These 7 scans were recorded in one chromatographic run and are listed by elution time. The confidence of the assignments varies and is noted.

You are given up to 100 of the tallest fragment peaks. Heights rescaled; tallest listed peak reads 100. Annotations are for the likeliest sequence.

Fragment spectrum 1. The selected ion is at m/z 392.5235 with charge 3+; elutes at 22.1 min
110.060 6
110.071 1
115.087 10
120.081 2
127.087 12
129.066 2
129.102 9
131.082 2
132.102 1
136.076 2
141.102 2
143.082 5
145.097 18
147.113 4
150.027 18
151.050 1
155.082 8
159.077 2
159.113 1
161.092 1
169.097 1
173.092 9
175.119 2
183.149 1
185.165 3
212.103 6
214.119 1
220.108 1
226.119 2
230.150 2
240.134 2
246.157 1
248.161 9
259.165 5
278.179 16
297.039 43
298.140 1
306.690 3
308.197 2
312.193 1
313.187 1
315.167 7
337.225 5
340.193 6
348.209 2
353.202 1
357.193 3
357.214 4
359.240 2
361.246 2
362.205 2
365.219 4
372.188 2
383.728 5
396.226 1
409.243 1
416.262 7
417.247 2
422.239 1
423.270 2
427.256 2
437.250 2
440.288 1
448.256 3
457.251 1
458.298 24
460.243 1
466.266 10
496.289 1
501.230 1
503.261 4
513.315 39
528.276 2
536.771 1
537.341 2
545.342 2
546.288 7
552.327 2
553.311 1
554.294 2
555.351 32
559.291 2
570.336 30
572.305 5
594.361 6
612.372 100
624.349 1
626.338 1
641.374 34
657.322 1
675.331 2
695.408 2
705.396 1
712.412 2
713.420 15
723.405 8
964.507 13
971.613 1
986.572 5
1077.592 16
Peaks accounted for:
* 132.102 = y1
* 417.247 = y3
* 546.288 = y4
* 675.331 = y5
* 372.188 = b3
* 501.230 = b4
* 528.276 = y4-H2O
* 657.322 = y5-H2O
* 240.134 = b2-NH3
* 120.081 = b2-H2O^2
Ranking: {"KQDEEEREL": 0.90}
Modifications: none; Precursor error: +1.8 ppm; Cleavages seen: 5 of 8; Residues whose order the peaks leave open: K1-D3, R7-E8

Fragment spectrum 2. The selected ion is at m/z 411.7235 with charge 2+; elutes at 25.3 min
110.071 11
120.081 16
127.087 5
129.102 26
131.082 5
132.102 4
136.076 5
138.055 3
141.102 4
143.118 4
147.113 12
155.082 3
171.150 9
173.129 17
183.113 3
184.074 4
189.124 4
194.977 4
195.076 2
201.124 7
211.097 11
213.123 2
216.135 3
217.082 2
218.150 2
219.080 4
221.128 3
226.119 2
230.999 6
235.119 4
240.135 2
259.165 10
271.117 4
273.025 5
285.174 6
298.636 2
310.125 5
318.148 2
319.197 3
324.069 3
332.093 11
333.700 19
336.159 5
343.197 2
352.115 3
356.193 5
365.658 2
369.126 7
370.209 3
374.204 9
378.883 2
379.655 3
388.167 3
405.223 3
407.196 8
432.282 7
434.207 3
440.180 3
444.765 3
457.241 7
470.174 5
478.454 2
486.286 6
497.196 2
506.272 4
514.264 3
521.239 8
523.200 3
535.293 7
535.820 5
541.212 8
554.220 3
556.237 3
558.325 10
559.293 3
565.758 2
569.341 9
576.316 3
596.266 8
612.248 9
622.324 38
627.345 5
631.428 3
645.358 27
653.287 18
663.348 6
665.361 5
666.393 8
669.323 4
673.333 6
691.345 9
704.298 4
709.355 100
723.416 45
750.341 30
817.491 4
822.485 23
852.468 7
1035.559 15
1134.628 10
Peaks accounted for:
* 132.102 = y1
* 189.124 = y2
* 336.159 = y3
* 407.196 = y4
* 535.293 = y5
* 622.324 = y6
* 709.355 = y7
* 201.124 = b2
* 691.345 = b7
* 318.148 = y3-H2O
* 343.197 = y4-CH4SO
* 558.325 = y6-CH4SO
* 645.358 = y7-CH4SO
* 183.113 = b2-H2O
* 627.345 = b7-CH4SO
* 673.333 = b7-H2O
* 173.129 = a2
* 663.348 = a7
* 374.204 = internal-SSKA
* 434.207 = internal-SKAM(+15.99)
Ranking: {"ISSKAM(+15.99)GI": 0.99}
Modifications: oxidation on M6; Precursor error: +0.9 ppm; Cleavages seen: 7 of 7; Residues whose order the peaks leave open: none
Further peaks fit a co-eluting peptide: VGPHLTAK, charge 2, m/z 411.75; its peaks: y1 147.113, y2 218.150, y3 319.197, y4 432.282, y5 569.341, y6 666.393, y7 723.416

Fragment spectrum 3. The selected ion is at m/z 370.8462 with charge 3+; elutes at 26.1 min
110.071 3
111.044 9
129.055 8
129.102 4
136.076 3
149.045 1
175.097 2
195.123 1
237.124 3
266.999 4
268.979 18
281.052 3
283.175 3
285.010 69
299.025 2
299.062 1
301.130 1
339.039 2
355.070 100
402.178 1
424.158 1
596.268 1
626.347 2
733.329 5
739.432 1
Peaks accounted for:
* 596.268 = y5
* 733.329 = y6
* 110.071 = immonium H
* 136.076 = immonium Y
Ranking: {"ITYHNGDKY": 0.75, "something else": 0.25}

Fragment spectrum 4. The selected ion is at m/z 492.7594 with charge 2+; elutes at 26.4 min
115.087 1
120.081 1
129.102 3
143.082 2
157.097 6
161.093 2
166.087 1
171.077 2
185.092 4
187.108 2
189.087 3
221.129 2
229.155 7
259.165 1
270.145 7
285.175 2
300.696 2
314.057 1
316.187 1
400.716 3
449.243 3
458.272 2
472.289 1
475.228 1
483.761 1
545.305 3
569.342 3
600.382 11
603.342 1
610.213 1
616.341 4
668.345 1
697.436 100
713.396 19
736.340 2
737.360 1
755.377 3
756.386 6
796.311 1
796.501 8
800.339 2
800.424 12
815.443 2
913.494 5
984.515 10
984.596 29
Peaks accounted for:
* 458.272 = y4
* 545.305 = y5
* 616.341 = y6
* 713.396 = y7
* 800.424 = y8
* 400.716 = y8^2
* 449.243 = y9^2
* 185.092 = b2
* 187.108 = y2-H2O
* 157.097 = a2
* 984.515 = p
Ranking: {"SPSPASPRSV": 0.99}
Modifications: none; Precursor error: +0.6 ppm; Cleavages seen: 6 of 9; Taxon: Homo sapiens; Residues whose order the peaks leave open: P7-V10

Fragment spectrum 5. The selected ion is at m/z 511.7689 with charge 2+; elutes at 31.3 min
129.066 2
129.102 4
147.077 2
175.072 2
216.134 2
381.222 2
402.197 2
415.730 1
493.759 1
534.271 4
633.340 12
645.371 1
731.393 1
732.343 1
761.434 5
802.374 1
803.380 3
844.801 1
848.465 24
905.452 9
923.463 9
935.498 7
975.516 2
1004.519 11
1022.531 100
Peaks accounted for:
* 534.271 = y4
* 633.340 = y5
* 761.434 = y6
* 381.222 = y6^2
* 848.465 = y7
* 935.498 = y8
* 175.072 = b2
* 645.371 = b6
* 905.452 = b8
* 415.730 = y7-H2O^2
* 147.077 = a2
* 1022.531 = p
Ranking: {"SSSKVRMEV": 0.99}
Modifications: none; Precursor error: +0.6 ppm; Cleavages seen: 7 of 8; Taxon: Homo sapiens; Residues whose order the peaks leave open: M7-E8

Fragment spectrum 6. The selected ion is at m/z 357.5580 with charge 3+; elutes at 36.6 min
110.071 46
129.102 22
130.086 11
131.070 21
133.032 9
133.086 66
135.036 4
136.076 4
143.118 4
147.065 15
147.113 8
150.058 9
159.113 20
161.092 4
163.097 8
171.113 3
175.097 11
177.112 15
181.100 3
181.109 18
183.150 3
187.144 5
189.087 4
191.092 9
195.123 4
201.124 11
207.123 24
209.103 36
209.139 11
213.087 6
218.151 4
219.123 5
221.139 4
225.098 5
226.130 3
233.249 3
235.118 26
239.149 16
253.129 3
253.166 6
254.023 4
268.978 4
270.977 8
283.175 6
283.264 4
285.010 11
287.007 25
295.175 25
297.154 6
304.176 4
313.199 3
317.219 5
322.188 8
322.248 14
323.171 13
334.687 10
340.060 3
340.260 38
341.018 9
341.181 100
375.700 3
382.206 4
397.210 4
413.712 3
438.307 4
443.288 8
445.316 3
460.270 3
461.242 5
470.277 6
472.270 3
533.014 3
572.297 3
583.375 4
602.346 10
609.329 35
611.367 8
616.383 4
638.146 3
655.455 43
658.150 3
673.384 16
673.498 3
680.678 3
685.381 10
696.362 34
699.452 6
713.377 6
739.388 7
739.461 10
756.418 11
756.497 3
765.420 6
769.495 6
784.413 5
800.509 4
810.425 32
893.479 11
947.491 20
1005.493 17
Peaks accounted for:
* 147.113 = y1
* 218.151 = y2
* 317.219 = y3
* 159.113 = y3^2
* 445.316 = y4
* 655.455 = y6
* 769.495 = y7
* 129.102 = y1-H2O
* 130.086 = y1-NH3
* 201.124 = y2-NH3
* 609.329 = b6-NH3
* 187.144 = a2
Ranking: {"ITSNPLKVAK": 0.90}
Modifications: none; Precursor error: +2.4 ppm; Cleavages seen: 6 of 9; Taxon: Homo sapiens; Residues whose order the peaks leave open: I1-S3, P5-L6

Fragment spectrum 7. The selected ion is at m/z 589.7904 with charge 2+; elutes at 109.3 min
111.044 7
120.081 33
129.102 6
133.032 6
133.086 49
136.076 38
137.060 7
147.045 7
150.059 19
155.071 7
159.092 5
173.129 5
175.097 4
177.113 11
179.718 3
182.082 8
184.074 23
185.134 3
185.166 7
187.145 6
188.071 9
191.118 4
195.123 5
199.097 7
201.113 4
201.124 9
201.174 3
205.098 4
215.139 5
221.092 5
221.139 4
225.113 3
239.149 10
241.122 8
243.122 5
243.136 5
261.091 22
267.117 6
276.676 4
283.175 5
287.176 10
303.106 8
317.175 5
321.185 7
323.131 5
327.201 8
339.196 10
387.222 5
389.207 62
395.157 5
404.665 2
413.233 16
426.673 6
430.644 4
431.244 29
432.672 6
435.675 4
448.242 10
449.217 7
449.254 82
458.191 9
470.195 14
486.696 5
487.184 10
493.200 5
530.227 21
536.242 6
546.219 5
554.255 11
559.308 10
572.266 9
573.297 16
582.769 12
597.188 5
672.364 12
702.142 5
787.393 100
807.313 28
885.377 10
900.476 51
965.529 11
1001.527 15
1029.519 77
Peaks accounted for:
* 150.059 = y1
* 387.222 = b3
* 573.297 = b4
* 672.364 = b5
* 787.393 = b6
* 900.476 = b7
* 1029.519 = b8
* 261.091 = y2-H2O
* 1001.527 = a8
* 159.092 = immonium W
Ranking: {"RMVWVDLEM": 0.95}
Modifications: none; Precursor error: +3.3 ppm; Cleavages seen: 6 of 8; Taxon: Homo sapiens; Residues whose order the peaks leave open: R1-V3

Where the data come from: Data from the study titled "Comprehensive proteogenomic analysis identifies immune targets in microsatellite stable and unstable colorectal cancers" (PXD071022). Sampled organism(s): Homo sapiens. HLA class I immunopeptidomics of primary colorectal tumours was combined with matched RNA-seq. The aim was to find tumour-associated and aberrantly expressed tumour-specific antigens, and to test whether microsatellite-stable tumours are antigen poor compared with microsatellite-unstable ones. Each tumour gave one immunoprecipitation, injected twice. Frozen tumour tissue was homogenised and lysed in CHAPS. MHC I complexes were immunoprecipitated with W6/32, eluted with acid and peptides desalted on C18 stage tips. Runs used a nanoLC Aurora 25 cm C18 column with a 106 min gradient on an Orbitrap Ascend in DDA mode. Experimental condition: material: primary tumor tissue (colon); clinical group: gastrointestinal stromal tumor; extract: HLA class I peptides (W6/32 immunoprecipitation). Protease digestion: not performed. Source instrument: Orbitrap Ascend.